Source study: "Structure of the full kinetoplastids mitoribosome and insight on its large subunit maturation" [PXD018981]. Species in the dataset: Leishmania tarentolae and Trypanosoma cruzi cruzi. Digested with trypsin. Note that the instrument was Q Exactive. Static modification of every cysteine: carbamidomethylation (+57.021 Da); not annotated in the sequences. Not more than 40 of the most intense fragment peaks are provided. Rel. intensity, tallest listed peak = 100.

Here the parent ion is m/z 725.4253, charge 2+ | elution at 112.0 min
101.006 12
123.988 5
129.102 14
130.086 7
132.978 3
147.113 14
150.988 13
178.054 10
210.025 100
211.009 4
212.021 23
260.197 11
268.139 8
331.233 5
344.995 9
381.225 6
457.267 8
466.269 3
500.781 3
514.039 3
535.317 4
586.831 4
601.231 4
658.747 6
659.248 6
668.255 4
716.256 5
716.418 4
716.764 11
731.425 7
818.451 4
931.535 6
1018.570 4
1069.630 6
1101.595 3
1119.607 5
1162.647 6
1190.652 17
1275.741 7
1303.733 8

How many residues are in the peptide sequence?
It has 14 residues.

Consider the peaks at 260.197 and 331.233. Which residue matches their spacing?
gap=71.036; residue=alanine (A); residue mass=71.037

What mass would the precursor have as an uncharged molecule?
First m/z − 1.00728, then × 2: 1448.836 Da.

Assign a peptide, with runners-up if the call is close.
1. [Gln->pyro-Glu]-QRLPPGVSLSTALK (very strong)

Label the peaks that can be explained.
129.102: y1-H2O, 130.086: y1-NH3, 147.113: y1, 260.197: y2, 268.139: b2, 331.233: y3, 381.225: b3, 457.267: b9-H2O^2, 466.269: b9^2, 500.781: b10-H2O^2, 535.317: y11^2, 586.831: b12-H2O^2, 716.418: parent-H2O^2, 731.425: b7, 818.451: b8, 931.535: b9, 1018.570: b10, 1069.630: y11, 1101.595: b11-H2O, 1119.607: b11, 1190.652: b12, 1275.741: a13, 1303.733: b13

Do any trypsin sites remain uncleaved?
1 altogether: after R2.